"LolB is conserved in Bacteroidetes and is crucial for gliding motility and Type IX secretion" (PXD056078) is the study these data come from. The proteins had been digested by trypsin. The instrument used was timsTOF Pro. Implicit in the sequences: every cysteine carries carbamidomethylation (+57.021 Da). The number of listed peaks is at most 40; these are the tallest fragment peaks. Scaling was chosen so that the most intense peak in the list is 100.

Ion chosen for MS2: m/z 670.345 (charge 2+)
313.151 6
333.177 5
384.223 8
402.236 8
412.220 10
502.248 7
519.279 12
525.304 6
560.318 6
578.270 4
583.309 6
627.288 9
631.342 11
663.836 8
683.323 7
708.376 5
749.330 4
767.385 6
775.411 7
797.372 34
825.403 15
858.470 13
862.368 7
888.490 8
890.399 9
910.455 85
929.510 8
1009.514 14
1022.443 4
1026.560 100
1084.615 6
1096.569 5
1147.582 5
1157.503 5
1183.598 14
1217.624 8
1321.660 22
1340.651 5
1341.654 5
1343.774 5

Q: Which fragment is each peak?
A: 333.177 -> y3 +EGK, 519.279 -> y5 +SV, 797.372 -> y7 +DY, 910.455 -> y8 +L, 1009.514 -> y9 +V, 1096.569 -> y10 +S, 1183.598 -> y11 +S, 502.248 -> y5-NH3, 313.151 -> b4-H2O, 412.220 -> b5-H2O, 525.304 -> b6-H2O

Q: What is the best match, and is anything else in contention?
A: GVSSVLDYSVEGK (99%)